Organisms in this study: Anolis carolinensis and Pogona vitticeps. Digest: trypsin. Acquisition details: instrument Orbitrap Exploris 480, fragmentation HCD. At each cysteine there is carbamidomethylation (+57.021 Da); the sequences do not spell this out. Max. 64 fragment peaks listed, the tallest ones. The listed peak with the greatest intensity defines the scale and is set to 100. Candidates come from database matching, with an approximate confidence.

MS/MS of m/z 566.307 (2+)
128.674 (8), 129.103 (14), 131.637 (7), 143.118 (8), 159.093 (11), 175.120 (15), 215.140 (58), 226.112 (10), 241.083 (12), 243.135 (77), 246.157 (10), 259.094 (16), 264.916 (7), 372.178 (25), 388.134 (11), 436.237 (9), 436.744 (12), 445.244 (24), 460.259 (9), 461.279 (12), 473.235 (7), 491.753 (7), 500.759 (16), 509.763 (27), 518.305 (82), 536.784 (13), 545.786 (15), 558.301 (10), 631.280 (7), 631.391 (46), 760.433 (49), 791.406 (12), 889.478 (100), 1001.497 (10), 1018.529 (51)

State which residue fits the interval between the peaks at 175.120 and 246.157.
Here the gap is 71.037, a match for alanine (A) with its residue mass of 71.037.

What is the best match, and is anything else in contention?
- IEEELGSKAR, probability 99%

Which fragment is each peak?
y_1 175.12, a_2 215.14, EE-H2O internal 241.08, b_2 243.14, y_2 246.16, EE internal 259.09, b_3 372.18, EEE internal 388.13, y_8-H2O++ 436.24, y_8++ 445.24, y_9-H2O++ 500.76, y_9++ 509.76, y_5 518.31, y_6 631.39, y_7 760.43, y_8 889.48, y_9-NH3 1001.50, y_9 1018.53

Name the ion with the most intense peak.
m/z 889.478 corresponds to y_8, i.e. the last 8 residues (EELGSKAR), charge 1+.